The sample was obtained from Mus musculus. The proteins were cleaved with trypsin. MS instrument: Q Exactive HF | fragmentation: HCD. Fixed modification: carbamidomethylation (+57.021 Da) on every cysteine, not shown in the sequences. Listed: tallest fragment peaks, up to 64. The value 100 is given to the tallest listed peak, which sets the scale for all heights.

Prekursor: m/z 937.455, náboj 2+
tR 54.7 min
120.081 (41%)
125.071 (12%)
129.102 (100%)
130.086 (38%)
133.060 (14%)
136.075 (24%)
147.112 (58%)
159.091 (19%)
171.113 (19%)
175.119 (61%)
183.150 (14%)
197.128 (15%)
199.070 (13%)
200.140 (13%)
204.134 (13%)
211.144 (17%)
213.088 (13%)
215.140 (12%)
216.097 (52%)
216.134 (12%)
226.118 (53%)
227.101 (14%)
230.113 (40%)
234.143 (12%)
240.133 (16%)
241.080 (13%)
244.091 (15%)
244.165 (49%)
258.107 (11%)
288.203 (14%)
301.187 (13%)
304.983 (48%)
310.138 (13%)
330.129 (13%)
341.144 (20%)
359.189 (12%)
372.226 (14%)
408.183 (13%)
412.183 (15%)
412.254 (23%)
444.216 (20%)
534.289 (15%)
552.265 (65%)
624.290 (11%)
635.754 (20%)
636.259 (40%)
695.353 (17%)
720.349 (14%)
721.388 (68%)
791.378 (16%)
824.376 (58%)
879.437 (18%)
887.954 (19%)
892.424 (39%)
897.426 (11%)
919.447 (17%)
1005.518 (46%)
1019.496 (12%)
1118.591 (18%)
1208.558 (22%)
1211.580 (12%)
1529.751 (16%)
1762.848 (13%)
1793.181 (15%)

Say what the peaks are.
y1 +K (147.112), y5 (534.289), y7 +AD (720.349), y8 +A (791.378), y9 +T (892.424), y10 +L (1005.518), y11 +L (1118.591), y15 (1529.751), b2 +SQ (216.097), y1-H2O (129.102), y1-NH3 (130.086), y3-NH3 (359.189), b2-NH3 (199.070), b12-NH3 (1208.558), int(AAD) (258.107), int(PQD) (341.144), int(PQDA) (412.183)

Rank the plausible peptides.
SQEPQDALLTAADSAQTK, probability 99%